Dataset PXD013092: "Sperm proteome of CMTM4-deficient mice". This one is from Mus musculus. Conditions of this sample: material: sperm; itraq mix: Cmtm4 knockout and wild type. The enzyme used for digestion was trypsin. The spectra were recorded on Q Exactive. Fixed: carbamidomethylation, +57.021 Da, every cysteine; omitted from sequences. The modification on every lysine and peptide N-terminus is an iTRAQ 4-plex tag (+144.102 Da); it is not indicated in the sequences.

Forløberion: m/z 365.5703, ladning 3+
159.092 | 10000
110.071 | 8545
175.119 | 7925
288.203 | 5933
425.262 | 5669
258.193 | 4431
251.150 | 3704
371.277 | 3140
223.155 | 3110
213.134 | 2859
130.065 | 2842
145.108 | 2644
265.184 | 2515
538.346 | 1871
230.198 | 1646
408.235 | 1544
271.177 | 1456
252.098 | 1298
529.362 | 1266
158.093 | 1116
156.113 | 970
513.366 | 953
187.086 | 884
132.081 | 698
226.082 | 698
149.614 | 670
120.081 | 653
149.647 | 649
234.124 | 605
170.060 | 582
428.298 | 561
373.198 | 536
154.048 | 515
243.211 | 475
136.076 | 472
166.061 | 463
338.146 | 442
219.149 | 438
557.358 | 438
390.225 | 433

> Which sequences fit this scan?
LLWLHLR [almost certain]

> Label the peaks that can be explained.
110.071 is imm(H), 145.108 is cleaved tag, 158.093 is y1-NH3, 159.092 is imm(W), 175.119 is y1, 213.134 is y3++, 223.155 is LH-CO internal, 230.198 is a1, 251.150 is LH internal, 258.193 is b1, 271.177 is y2-NH3, 288.203 is y2, 371.277 is b2, 408.235 is y3-NH3, 425.262 is y3, 529.362 is a3, 538.346 is y4, 557.358 is b3